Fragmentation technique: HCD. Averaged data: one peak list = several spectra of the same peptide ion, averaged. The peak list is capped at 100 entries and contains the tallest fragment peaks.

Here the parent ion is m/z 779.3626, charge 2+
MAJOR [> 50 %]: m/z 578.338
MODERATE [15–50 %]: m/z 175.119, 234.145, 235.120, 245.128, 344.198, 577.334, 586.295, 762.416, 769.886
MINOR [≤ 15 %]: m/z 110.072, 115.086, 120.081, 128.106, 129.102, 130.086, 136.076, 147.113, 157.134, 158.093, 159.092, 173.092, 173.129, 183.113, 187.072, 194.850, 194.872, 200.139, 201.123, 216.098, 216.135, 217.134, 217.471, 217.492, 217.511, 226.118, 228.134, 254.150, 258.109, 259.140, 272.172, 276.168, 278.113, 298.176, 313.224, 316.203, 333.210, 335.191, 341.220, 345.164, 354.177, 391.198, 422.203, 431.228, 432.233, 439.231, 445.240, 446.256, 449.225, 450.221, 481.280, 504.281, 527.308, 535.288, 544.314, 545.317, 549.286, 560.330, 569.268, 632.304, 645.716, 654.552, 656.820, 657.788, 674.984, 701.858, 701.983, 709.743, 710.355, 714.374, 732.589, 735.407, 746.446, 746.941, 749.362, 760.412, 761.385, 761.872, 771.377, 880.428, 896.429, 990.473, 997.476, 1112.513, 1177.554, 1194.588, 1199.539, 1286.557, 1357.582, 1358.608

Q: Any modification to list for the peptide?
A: None.

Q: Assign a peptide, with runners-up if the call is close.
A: VTASSDTFYPGQER
Probability: 0.99

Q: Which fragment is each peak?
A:
m/z 120.081: imm(F)
m/z 136.076: imm(Y)
m/z 158.093: y(1)-NH3
m/z 173.129: a(2)
m/z 175.119: y(1)
m/z 183.113: b(2)-H2O
m/z 201.123: b(2)
m/z 254.150: b(3)-H2O
m/z 569.268: y(5)-NH3
m/z 586.295: y(5)
m/z 749.362: y(6)
m/z 896.429: y(7)
m/z 997.476: y(8)
m/z 1112.513: y(9)
m/z 1199.539: y(10)
m/z 1286.557: y(11)
m/z 1357.582: y(12)
m/z 1358.608: y(12) M+1